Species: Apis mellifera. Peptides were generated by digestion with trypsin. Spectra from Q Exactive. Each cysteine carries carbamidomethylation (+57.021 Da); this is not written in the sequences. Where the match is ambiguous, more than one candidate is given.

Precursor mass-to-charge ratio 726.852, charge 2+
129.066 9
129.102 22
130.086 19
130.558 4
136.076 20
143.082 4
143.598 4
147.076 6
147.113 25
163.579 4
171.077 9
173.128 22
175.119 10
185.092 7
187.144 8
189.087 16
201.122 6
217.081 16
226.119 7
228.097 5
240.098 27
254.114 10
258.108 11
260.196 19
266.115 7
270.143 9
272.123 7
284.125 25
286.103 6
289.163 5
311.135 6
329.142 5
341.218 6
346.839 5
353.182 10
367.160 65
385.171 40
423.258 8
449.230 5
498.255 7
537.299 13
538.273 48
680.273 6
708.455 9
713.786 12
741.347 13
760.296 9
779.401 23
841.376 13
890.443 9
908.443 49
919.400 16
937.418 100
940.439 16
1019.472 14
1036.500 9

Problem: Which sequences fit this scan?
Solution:
- LSSEQENQNYIK (prob. 0.99)

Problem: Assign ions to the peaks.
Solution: 129.10 y1-H2O; 130.09 y1-NH3; 136.08 imm. Y; 147.11 y1; 173.13 a2; 201.12 b2; 260.20 y2; 270.14 b3-H2O; 423.26 y3; 537.30 y4; 779.40 y6; 908.44 y7; 1019.47 y8-NH3; 1036.50 y8

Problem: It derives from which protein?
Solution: Protein OSCP1 (726020, A0A7M7G8B1), residues 247 to 258.

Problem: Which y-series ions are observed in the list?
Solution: y1, y2, y3, y4, y6, y7 and y8.

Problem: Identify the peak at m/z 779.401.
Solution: The annotation at m/z 779.401 is y6, which stands for the last 6 residues (NQNYIK), charge 1+.

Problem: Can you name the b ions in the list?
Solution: b2.